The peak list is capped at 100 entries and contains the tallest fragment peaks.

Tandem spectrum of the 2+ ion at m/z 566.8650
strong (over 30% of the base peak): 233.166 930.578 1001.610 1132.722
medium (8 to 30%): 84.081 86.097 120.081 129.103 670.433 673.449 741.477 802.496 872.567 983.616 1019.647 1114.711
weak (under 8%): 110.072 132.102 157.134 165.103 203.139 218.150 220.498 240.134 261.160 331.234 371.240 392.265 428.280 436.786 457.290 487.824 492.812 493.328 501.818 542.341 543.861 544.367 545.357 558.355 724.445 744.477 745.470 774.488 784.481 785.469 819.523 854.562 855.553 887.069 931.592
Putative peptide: FIKRKEKAI (prob. 99%)
Mods: none; Elemental formula: C53H93N15O12; Theoretical neutral mass: 1131.7128 Da; Precursor mass error: +2.3 ppm; Intensity explained: 76%; Bonds covered: 8 of 8; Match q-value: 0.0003; Organism: Homo sapiens; Neutral mass: 1131.715 Da; Order not shown by the fragments: none
Fragment assignments: 84.081 [imm(K-NH3)], 86.097 [imm(L/I)], 120.081 [imm(F)], 132.102 [y1], 203.139 [y2], 233.166 [a2], 261.160 [b2], 331.234 [y3], 371.240 [b3-H2O], 428.280 [y7-NH3++], 436.786 [y7++], 457.290 [b7-NH3++], 493.328 [y8++], 542.341 [int(KRKE)], 545.357 [b4], 558.355 [precursor-NH3++], 673.449 [b5], 744.477 [y6], 784.481 [b6-H2O], 785.469 [b6-NH3], 802.496 [b6], 854.562 [y7-H2O], 855.553 [y7-NH3], 872.567 [y7], 930.578 [b7], 983.616 [b8-H2O], 1001.610 [b8], 1132.722 [precursor]

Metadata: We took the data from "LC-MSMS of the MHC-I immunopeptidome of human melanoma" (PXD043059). Material from Homo sapiens was analysed. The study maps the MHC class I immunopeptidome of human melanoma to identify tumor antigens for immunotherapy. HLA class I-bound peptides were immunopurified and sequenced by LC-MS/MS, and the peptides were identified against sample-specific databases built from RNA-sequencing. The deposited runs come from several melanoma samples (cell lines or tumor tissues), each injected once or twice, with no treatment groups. The workflow contained no protease digestion step. The measurements were made on orbitrap.